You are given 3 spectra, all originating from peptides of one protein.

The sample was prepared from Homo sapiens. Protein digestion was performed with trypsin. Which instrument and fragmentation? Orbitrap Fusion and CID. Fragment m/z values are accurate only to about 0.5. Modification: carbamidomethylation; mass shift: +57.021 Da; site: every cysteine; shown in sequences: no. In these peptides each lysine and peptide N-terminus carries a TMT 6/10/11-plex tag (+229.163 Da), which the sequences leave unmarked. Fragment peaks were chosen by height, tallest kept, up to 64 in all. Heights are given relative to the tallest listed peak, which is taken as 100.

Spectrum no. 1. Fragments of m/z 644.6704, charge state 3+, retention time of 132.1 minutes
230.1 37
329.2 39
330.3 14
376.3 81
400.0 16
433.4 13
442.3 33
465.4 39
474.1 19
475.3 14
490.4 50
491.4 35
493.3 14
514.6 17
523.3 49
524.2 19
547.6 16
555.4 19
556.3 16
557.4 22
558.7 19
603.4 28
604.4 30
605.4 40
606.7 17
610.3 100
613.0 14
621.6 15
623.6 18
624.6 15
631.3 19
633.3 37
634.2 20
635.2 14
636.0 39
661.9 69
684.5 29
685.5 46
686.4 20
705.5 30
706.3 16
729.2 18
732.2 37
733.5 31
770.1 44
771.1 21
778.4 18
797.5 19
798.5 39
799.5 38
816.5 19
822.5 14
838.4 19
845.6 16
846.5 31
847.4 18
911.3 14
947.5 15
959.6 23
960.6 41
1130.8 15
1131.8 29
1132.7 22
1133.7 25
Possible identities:
1. NNLSASMFDLSM[Oxidation]K - 99%
Explained peaks: 610.3 y3, 376.3 y1, 661.9 b10++, 523.3 y2, 770.1 b12-H2O++, 605.4 b9++, 465.4 b7-H2O++, 705.5 b11++, 524.2 y2 isotope, 816.5 b6, 838.4 y5, 558.7 y7++, 474.1 b7++, 947.5 b7, 493.3 y6++

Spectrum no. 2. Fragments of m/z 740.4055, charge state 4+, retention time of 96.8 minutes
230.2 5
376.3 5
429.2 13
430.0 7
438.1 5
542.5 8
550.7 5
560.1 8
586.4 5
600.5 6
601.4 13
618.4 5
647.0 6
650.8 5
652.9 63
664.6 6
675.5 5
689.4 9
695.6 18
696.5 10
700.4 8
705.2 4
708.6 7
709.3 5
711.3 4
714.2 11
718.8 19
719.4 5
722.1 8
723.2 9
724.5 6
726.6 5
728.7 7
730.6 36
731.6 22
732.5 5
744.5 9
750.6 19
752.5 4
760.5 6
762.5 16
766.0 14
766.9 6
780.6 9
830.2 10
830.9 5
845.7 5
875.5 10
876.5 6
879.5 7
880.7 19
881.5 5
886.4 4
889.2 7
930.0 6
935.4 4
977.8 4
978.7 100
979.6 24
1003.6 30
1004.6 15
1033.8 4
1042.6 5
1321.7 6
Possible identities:
1. TVTSGSIQPVTQAPQAGQMVDTKR - 99%
Explained peaks: 978.7 y6 or y16++, 652.9 y16+++, 730.6 y11++, 1003.6 b8, 750.6 b13++, 880.7 y14++, 695.6 y17+++, 762.5 b6, 1004.6 b8 isotope, 766.0 y12++, 830.2 y13++, 875.5 b7, 744.5 b6-H2O, 930.0 y15++, 876.5 b7 isotope, 675.5 b5, 1042.6 y17++, 618.4 b4

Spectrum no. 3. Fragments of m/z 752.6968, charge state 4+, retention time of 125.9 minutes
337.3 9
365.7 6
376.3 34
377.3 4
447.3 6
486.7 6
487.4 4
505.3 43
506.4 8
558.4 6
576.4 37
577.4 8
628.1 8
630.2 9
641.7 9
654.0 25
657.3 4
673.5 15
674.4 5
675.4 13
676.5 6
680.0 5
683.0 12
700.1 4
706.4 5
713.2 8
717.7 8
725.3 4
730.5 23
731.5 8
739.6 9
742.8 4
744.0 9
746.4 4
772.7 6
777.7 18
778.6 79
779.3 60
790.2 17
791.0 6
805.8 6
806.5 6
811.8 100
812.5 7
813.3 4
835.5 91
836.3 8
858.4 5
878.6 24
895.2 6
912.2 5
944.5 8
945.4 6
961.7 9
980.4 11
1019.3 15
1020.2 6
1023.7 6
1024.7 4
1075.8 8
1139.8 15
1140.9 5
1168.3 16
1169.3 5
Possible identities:
1. LPEGKPVQVATPIVASSEAVAEK - 99%
Explained peaks: 505.3 y2, 576.4 y3, 376.3 y1, 790.2 b11++, 675.4 y4, 980.4 b15++, 739.6 b10++, 506.4 y2 isotope, 944.5 b14++ or y7-H2O, 577.4 y3 isotope, 676.5 y4 isotope, 558.4 y3-H2O, 895.2 b13++, 1023.7 b16++, 858.4 y6-NH3, 377.3 y1 isotope, 487.4 y2-H2O, 746.4 y5

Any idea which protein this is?
Rab11 family-interacting protein 5 (RAB11FIP5, Q9BXF6).

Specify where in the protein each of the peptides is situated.
NNLSASMFDLSMK (171-183), LPEGKPVQVATPIVASSEAVAEK (428-450), TVTSGSIQPVTQAPQAGQMVDTKR (561-584).

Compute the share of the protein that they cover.
60 of its 653 residues (9%).